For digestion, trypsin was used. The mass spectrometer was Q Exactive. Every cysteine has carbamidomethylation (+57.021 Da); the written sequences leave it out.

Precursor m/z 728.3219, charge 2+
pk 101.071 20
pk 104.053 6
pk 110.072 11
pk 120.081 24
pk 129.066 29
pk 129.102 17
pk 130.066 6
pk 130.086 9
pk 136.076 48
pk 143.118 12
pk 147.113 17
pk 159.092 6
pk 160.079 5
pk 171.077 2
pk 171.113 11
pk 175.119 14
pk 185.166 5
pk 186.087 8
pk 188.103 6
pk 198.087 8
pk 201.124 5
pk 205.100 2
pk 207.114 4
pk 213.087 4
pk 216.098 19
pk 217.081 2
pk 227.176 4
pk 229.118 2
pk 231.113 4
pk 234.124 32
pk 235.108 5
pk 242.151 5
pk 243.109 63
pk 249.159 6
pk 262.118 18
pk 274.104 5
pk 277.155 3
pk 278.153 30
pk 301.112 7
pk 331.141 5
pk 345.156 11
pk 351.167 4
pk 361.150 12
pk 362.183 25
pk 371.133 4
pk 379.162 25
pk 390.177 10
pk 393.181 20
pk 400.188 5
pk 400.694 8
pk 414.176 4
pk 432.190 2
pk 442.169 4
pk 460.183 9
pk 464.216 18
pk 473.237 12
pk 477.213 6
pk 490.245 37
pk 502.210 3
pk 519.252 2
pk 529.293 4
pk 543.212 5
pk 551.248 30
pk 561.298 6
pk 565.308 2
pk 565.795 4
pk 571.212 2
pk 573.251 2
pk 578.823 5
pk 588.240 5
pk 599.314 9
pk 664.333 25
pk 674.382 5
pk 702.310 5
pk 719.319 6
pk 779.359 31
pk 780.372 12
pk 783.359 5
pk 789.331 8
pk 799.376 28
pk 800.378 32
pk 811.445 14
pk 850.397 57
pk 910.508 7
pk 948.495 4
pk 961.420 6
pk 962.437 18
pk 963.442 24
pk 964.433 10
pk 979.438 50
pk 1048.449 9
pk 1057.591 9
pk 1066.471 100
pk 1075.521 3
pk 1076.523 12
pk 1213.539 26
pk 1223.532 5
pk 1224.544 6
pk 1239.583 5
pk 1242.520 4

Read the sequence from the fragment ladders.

The precursor appears at m/z 728.3219 with charge 2+; its neutral mass is 1454.629 Da.

Start at 19.018 (water plus a proton) and follow the y series from the C-terminus:
y1 147.113: +128.095 = K
y2 278.153: +131.040 = M
y3 393.181: +115.028 = D
y4 464.216: +71.035 = A
y5 551.248: +87.032 = S
y6 664.333: +113.085 = L/I
y7 779.359: +115.026 = D
y8 850.397: +71.038 = A
y9 979.438: +129.041 = E
y10 1066.471: +87.033 = S
y11 1213.539: +147.068 = F
Difference between MH+ and the last y ion: 242.10 = a gap, perhaps N + Q

With a proton (1.007) as the starting point, the b ladder from the N-terminus reads:
b? 129.066: +128.059 = a gap, perhaps Q, or A + G
b? 243.109: +114.043 = N
b? 390.177: +147.068 = F
b? 477.213: +87.036 = S

From these steps alone: [gap 128.059]NFSEADLSADMK. L is written for L/I.

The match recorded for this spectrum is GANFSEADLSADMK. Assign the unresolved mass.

GA accounts for the 128.059 gap (calc. 128.059).
Calculated mass 1454.635 Da; observed 1454.629 Da.

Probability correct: 99%
Identified fragments: 101.071 (a2), 104.053 (M immonium), 120.081 (F immonium), 129.066 (b2), 129.102 (y1-18), 130.086 (y1-17), 147.113 (y1), 186.087 (int(AN)), 201.124 (int(LS)), 207.114 (int(FS-28)), 217.081 (int(SE)), 229.118 (int(DL)), 234.124 (int(NF-28)), 235.108 (int(FS)), 243.109 (b3), 262.118 (int(NF)), 274.104 (int(SAD)), 278.153 (y2), 362.183 (a4), 390.177 (b4), 393.181 (y3), 460.183 (b5-17), 464.216 (y4), 477.213 (b5), 551.248 (y5), 588.240 (b6-18), 664.333 (y6), 719.319 (p-18^2+), 779.359 (y7), 850.397 (y8), 961.420 (y9-18), 979.438 (y9), 1066.471 (y10), 1213.539 (y11)
Probable second peptide in the scan: NTYIYPPDPSMR/2 at m/z 727.34, with 175.119 (y1), 216.098 (b2), 379.162 (b3), 490.245 (y4), 799.376 (y7), 962.437 (y8), 1075.521 (y9)